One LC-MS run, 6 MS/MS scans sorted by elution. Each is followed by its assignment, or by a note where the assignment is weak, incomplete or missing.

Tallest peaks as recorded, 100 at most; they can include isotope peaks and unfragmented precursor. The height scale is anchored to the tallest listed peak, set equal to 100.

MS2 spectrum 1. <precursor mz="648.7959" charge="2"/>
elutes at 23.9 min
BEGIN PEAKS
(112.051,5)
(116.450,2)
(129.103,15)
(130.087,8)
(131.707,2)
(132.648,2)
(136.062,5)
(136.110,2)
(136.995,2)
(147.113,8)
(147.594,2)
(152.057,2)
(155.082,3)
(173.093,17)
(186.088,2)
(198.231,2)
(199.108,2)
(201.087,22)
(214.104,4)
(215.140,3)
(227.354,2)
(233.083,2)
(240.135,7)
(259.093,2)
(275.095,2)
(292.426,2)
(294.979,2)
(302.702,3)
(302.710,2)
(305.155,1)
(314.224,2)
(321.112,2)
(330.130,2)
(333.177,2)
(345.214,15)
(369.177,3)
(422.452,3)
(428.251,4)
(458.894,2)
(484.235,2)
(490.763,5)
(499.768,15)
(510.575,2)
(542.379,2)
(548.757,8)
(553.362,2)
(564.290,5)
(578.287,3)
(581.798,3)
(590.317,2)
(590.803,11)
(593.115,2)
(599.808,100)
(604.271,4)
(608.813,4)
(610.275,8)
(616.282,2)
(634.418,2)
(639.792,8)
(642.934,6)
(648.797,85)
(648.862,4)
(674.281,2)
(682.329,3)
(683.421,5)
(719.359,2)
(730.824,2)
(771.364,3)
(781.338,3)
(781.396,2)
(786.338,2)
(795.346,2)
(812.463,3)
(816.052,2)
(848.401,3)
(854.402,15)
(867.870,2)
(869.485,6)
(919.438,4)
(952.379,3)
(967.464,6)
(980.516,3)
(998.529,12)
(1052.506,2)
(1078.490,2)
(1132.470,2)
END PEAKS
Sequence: AEEGEVRT[+79.9663]PTK
Conf.: 0.99
Fragment ions:
y1-H2O	129.103
y1-NH3	130.087
y1	147.113
a2	173.093
int. PT	199.108
b2	201.087
int. EE	259.093
b3	330.130
y3	345.214
y4-H3PO4	428.251
y8++	484.235
y9-H3PO4++	499.768
y9++	548.757
y10-H3PO4++	564.290
precursor-H3PO4++	599.808
y10-H2O++	604.271
precursor-H2O++	639.792
precursor++	648.797
y5	682.329
y6-H3PO4	683.421
b7	771.364
y6	781.396
y7-H3PO4	812.463
b8-H3PO4	854.402
y8-H3PO4	869.485
b8	952.379
y8	967.464
y9-H3PO4	998.529
b10-H3PO4	1052.506
y9-H2O	1078.490
b10-H2O	1132.470

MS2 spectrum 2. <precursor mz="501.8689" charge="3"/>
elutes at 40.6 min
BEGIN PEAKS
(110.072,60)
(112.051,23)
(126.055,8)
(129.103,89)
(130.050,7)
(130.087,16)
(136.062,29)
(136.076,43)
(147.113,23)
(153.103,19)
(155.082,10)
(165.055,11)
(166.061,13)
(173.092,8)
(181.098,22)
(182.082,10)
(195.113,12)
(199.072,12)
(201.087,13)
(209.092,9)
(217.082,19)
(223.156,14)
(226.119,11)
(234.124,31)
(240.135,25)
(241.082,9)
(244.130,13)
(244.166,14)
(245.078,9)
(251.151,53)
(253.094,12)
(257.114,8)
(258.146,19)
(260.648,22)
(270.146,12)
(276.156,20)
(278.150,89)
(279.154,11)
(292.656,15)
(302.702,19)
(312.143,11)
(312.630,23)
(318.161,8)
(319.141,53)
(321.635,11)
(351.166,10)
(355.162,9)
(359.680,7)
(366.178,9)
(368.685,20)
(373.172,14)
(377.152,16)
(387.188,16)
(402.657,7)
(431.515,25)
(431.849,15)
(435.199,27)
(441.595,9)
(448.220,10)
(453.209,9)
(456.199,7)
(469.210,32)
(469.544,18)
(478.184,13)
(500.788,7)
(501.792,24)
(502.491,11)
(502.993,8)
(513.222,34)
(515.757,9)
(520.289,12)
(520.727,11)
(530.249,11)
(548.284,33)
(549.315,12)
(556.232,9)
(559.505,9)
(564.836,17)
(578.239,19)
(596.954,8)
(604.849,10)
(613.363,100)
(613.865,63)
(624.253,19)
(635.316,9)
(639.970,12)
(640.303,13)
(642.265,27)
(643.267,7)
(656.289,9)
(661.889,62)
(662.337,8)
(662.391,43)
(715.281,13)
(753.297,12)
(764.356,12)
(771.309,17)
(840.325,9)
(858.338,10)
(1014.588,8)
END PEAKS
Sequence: LHDS[+79.9663]ISEEGHHY
Conf.: 0.98
Fragment ions:
imm. H	110.072
imm. Y	136.076
y1	182.082
a2	223.156
b2	251.151
y4++	257.114
y5-H2O++	312.630
b6-H3PO4++	318.161
y2	319.141
y5++	321.635
b3	366.178
y6-H2O++	377.152
b4-H3PO4	435.199
y3	456.199
precursor-H3PO4+++	469.210
precursor-H3PO4+++ iso1	469.544
y4	513.222
y9-H3PO4++	520.727
b5-H3PO4	548.284
y10-H3PO4++	578.239
y5-H2O	624.253
b6-H3PO4	635.316
y5	642.265
y5 iso1	643.267
b6-H2O	715.281
y6-H2O	753.297
b7-H3PO4	764.356
y6	771.309
y7-H2O	840.325
y7	858.338

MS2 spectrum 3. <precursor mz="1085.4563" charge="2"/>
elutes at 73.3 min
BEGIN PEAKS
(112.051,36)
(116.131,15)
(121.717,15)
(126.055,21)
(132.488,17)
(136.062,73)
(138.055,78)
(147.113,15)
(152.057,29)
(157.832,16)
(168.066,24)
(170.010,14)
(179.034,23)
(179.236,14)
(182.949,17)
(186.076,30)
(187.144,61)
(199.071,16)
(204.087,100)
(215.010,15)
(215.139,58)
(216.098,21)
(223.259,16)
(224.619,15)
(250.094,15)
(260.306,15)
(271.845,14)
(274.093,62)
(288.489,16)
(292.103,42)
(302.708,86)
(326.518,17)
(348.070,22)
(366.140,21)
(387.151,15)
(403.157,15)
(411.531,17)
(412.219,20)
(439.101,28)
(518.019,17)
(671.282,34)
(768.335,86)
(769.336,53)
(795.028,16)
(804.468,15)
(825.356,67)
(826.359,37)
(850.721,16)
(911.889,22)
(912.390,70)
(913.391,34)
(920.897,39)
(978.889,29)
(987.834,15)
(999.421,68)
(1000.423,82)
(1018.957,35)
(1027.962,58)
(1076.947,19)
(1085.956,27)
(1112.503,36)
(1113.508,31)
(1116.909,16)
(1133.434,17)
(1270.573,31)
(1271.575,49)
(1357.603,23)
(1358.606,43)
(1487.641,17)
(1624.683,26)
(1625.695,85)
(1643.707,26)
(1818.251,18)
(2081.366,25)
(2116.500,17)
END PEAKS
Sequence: TLS[+79.9663]QSSESGTLSSGPPGHTME
Conf.: 0.40
Alternatives: TLSQS[+79.9663]SESGTLSSGPPGHTME, probability 0.35; TLSQSS[+79.9663]ESGTLSSGPPGHTME, probability 0.15
Fragment ions (best match):
a2	187.144
b2	215.139
b4-H3PO4	412.219
y6	671.282
y7	768.335
y7 iso1	769.336
y8	825.356
y8 iso1	826.359
y9	912.390
y9 iso1	913.391
y10	999.421
y10 iso1	1000.423
precursor-NH3++	1076.947
y11	1112.503
y11 iso1	1113.508
y13	1270.573
y14	1357.603

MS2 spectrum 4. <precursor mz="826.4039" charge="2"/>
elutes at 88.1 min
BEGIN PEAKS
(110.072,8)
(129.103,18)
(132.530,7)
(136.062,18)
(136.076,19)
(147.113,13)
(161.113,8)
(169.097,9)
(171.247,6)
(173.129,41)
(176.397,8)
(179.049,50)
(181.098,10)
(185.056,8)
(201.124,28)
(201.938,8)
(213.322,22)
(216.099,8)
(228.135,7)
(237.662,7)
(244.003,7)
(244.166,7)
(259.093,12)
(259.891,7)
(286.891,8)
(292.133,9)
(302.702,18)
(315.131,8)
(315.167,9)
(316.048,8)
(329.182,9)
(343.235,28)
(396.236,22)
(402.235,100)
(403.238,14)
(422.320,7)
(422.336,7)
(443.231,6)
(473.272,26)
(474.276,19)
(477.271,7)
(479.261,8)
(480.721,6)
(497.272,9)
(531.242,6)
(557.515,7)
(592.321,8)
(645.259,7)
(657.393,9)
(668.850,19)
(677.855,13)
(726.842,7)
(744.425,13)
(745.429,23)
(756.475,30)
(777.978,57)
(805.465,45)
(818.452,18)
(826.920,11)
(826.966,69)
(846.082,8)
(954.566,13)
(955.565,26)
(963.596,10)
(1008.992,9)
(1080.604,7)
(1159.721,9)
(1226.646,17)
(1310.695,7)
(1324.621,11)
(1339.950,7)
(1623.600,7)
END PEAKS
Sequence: TVQS[+79.9663]N[+0.9840]SPISALAPTGK
Conf.: 0.55
Alternatives: TVQSNS[+79.9663]PISALAPTGK with an M+1 precursor, probability 0.25
Fragment ions (best match):
y1-H2O	129.103
y1	147.113
a2	173.129
b2	201.124
b3	329.182
y4	402.235
y4 iso1	403.238
y5	473.272
y7	657.393
y8	744.425
y10	954.566

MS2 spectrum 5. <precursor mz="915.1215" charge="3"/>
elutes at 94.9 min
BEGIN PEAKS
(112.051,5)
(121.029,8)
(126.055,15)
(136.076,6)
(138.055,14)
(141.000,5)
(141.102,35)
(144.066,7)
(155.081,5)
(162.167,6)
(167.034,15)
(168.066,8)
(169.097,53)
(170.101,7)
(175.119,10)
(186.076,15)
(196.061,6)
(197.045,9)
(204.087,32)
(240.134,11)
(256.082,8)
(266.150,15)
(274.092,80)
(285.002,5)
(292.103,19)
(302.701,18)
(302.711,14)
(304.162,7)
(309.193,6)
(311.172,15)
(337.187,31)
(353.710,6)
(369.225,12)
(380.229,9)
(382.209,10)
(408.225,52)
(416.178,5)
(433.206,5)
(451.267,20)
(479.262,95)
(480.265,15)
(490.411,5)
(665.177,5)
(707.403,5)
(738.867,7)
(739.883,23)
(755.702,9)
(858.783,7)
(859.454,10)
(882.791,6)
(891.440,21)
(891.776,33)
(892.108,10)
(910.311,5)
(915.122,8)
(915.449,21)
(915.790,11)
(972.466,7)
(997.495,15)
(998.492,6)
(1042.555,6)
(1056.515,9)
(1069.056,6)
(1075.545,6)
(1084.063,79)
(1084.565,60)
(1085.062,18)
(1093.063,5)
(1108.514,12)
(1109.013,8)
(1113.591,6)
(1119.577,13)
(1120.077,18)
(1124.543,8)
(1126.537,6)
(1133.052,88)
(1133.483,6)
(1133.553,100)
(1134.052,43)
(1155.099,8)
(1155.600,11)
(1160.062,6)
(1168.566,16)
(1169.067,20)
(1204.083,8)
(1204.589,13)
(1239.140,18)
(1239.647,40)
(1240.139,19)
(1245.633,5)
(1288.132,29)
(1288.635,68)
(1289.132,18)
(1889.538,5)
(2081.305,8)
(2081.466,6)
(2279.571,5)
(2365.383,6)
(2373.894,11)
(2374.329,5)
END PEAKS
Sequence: APPAAAPGPAPLSS[+79.9663]PVREPPQLEEER
Conf.: 0.75
Alternatives: APPAAAPGPAPLS[+79.9663]SPVREPPQLEEER, probability 0.15
Fragment ions (best match):
a2	141.102
int. PG	155.081
b2	169.097
b2 iso1	170.101
y1	175.119
int. PAA	240.134
b3	266.150
y2	304.162
a4	309.193
int. PAAA	311.172
b4	337.187
a5	380.229
b5	408.225
y3-NH3	416.178
y3	433.206
a6	451.267
b6	479.262
b6 iso1	480.265
y12++	739.883
y25+++	891.440
y25+++ iso1	891.776
y25+++ iso2	892.108
precursor+++	915.122
precursor+++ iso1	915.449
precursor+++ iso2	915.790
y8	997.495
y8 iso1	998.492
y20-H3PO4++	1084.063
y20-H3PO4++ iso1	1084.565
y20-H3PO4++ iso2	1085.062
y21-H3PO4++	1119.577
y21-H3PO4++ iso1	1120.077
y20-NH3++	1124.543
y9	1126.537
y20++	1133.052
y20++ iso1	1133.553
y20++ iso2	1134.052
y22-H3PO4++	1155.099
y22-H3PO4++ iso1	1155.600
y21-NH3++	1160.062
y21++	1168.566
y21++ iso1	1169.067
y22++	1204.083
y22++ iso1	1204.589
y24-H3PO4++	1239.140
y24-H3PO4++ iso1	1239.647
y24-H3PO4++ iso2	1240.139
y24++	1288.132
y24++ iso1	1288.635
y24++ iso2	1289.132

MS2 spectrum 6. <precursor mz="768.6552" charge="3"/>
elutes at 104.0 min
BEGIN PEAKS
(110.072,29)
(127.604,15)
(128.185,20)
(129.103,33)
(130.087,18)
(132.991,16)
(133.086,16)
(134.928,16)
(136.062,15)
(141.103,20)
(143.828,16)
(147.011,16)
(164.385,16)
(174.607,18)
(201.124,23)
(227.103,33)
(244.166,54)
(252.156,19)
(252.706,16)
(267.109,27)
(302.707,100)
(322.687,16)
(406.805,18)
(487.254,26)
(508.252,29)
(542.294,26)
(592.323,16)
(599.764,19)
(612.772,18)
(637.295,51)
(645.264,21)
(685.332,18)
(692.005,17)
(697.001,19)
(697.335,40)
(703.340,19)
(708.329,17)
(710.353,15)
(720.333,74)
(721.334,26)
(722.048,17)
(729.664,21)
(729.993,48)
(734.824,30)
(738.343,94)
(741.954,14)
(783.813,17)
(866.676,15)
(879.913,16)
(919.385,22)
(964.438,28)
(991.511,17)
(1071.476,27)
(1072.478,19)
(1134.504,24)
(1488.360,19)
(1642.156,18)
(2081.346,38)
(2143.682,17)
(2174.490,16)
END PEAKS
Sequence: HEGLAETPETS[+79.9663]PESLSFS[+79.9663]PK with an M+1 precursor
Conf.: 0.50
Alternatives: HEGLAETPETS[+79.9663]PESLS[+79.9663]FSPK with an M+1 precursor, probability 0.20; HEGLAETPET[+79.9663]SPESLSFS[+79.9663]PK with an M+1 precursor, probability 0.10; HEGLAETPET[+79.9663]SPESLS[+79.9663]FSPK with an M+1 precursor, probability 0.05
Fragment ions (best match):
imm. H	110.072
y1-H2O	129.103
y1-NH3	130.087
y2	244.166
b2	267.109
y9-H3PO4++	487.254
b5	508.252
b6	637.295
y5	645.264
a7	710.353
b7-H2O	720.333
b7-H2O iso1	721.334
b7	738.343
b9	964.438
y9	1071.476
y9 iso1	1072.478
b11-H3PO4	1134.504

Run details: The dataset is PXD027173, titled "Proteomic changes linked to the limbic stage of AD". Species: Homo sapiens. Experimental condition: material: brain tissue, hippocampal formation; clinical group: Alzheimer's disease (Braak stage III-IV); extract: Fe(III)-IMAC phosphopeptide enrichment. The protein sample was treated with trypsin for digestion. How were the spectra acquired? On Q Exactive HF, using HCD.